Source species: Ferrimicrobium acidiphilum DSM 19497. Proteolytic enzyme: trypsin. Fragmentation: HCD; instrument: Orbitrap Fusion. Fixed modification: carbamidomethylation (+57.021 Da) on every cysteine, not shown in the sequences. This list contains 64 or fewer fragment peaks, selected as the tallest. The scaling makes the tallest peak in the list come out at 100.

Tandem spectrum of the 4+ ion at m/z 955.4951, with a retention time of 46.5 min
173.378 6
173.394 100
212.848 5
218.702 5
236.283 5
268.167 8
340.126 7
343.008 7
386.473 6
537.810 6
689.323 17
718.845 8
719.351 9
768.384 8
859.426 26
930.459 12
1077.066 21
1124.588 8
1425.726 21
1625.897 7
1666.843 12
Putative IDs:
* VAAEVAAGQQAGNDATVIPAVIFAEPEVAVAGLGEQEAR (0.60)
Measured neutral mass: 3817.951 Da
Peak assignments:
- 268.17: int. PAV
- 689.32: y(6)+
- 859.43: y(8)+
- 930.46: y(9)+
- 1077.07: y(21)++
- 1124.59: y(22)-H2O++
- 1425.73: y(14)+
- 1666.84: b(18)+